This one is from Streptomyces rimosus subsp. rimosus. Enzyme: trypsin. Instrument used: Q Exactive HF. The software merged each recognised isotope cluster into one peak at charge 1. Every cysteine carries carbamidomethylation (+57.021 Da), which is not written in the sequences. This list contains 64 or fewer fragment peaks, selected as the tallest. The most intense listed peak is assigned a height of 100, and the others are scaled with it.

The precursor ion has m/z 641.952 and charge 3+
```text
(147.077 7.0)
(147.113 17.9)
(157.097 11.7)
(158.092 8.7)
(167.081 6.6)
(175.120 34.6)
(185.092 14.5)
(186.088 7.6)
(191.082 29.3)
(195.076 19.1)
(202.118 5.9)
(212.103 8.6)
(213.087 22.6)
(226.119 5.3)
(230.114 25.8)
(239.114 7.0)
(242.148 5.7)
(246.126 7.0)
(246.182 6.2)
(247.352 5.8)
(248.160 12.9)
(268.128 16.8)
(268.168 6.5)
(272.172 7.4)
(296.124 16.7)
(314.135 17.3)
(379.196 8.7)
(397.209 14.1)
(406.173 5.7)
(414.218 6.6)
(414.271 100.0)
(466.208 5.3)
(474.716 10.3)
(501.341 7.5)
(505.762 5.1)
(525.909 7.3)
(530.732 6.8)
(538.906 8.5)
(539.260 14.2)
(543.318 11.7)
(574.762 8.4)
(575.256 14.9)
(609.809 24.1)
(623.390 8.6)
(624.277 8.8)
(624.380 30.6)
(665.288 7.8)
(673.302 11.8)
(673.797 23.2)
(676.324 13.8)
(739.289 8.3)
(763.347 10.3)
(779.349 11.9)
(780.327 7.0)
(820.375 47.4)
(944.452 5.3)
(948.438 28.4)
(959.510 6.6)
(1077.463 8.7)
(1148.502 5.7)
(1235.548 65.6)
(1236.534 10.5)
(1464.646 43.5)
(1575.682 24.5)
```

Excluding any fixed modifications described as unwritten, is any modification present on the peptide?
Yes. On the peptide: acetylation on the N-terminus.

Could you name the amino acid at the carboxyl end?
R = arginine.

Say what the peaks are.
{"1235.548": "y11", "820.375": "y7", "1464.646": "y13", "175.120": "y1", "948.438": "y8", "230.114": "int(TQ)", "1575.682": "y14-NH3", "673.797": "y12-NH3++", "213.087": "b2-H2O", "314.135": "b3-H2O", "539.260": "y4", "676.324": "y5", "673.302": "y12-H2O++", "474.716": "y8++", "763.347": "y6", "1077.463": "y9", "158.092": "y1-NH3", "212.103": "int(TQ-H2O)", "574.762": "y10++", "186.088": "int(QG)", "530.732": "y9-NH3++", "202.118": "int(TQ-CO)", "1148.502": "y10", "466.208": "y8-NH3++"}

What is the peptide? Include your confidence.
[Acetyl]-STTQTQSAEQGSHSNYR (near certain, 99%)